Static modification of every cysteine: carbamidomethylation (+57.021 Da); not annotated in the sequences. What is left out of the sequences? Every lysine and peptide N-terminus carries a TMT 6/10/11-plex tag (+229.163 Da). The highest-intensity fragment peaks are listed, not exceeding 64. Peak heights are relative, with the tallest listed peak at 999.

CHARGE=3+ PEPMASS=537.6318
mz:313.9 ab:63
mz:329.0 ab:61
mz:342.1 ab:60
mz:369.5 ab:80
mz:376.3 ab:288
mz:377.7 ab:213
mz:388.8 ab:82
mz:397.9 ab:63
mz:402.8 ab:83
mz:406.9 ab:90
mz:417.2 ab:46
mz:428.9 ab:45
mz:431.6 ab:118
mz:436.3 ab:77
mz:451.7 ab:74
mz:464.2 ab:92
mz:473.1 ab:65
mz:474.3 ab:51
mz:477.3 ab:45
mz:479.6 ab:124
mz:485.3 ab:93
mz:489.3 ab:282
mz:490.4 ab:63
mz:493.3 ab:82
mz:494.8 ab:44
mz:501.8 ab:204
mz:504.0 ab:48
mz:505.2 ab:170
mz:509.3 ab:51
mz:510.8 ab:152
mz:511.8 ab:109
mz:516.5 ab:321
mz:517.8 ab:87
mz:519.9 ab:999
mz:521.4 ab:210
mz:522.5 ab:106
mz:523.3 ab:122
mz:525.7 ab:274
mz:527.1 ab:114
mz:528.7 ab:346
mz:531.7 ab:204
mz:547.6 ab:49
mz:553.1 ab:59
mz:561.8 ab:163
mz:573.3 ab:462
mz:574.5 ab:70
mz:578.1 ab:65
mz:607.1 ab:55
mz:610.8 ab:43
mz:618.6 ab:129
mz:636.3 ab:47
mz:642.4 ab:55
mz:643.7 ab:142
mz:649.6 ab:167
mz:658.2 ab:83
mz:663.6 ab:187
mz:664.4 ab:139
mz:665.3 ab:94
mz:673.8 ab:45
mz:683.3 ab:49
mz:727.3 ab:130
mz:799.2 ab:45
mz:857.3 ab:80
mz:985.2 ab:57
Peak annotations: y1 = 376.3, y2 = 489.3, y4 = 683.3, y5++ = 406.9, y7++ = 519.9, b3 = 573.3, b7++ = 493.3, b8++ = 561.8, b9++ = 618.6, p-H2O+++ = 531.7, y2 M+1 = 490.4
Putative peptide: VEDPEEGHLK
Reliability: firm, 99%
Bonds covered: 6 of 9; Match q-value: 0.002

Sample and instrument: Taxonomy: Homo sapiens. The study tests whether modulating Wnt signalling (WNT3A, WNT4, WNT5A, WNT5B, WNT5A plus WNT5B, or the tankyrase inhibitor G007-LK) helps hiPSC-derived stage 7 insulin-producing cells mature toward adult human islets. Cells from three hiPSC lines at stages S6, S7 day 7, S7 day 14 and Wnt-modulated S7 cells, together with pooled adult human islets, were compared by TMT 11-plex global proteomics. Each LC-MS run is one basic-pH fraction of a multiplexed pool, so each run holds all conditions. The sample: run type: fraction series; material: hiPSC-derived pancreatic endocrine cells and adult pancreatic islets (mixed in TMT pool); extract: basic pH reversed-phase peptide fraction. The digestion used trypsin. Precursors were fragmented using CID; instrument: Orbitrap Fusion. Fragments were measured at unit resolution, so match them within 0.5 m/z.